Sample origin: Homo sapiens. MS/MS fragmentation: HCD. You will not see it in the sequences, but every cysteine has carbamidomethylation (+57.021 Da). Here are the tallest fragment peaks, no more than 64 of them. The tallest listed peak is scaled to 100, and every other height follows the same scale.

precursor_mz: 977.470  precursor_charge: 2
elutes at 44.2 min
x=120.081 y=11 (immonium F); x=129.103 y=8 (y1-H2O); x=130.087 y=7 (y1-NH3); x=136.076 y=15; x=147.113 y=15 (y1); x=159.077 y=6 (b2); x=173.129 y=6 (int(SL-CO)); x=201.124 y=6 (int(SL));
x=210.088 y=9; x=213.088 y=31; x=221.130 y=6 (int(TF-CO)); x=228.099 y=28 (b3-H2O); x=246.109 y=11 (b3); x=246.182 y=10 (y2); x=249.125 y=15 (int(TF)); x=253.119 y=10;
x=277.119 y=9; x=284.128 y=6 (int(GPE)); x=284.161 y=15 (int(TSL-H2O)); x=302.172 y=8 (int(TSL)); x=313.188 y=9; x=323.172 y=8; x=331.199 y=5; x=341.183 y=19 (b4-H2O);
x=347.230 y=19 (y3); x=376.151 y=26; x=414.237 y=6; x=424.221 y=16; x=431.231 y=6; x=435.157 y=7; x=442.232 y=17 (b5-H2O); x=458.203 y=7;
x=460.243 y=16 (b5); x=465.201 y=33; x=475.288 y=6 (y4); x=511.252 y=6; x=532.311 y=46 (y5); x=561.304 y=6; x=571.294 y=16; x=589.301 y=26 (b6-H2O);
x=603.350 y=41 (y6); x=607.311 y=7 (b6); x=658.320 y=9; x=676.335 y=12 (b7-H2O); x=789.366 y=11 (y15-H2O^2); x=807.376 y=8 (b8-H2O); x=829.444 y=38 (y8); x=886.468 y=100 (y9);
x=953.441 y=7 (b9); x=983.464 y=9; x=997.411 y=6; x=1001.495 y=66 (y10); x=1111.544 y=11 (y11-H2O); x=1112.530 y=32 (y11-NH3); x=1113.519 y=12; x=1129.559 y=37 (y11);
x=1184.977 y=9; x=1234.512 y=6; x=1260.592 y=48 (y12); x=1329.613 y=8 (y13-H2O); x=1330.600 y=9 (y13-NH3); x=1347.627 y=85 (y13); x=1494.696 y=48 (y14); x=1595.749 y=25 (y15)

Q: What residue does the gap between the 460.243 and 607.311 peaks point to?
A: The difference is 147.068, which corresponds to phenylalanine (F), residue mass 147.068.

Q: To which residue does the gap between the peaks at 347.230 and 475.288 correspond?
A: For a gap of 128.058, the match is glutamine (Q), with residue mass 128.059.

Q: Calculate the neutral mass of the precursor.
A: Using (m/z − 1.00728) × 2, the mass is 1952.925 Da.

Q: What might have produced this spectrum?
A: GTSLTFSMQDGPEAGQTVK
Estimated confidence: 99%

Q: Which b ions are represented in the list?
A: b2, b3, b5, b6 and b9.

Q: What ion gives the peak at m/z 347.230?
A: m/z 347.230 corresponds to y3, i.e. the last 3 residues (TVK), charge 1+.

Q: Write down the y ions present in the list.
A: y1, y2, y3, y4, y5, y6, y8, y9, y10, y11, y12, y13, y14 and y15.

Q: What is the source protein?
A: Bis(5'-adenosyl)-triphosphatase (FHIT, P49789), residues 75 to 93.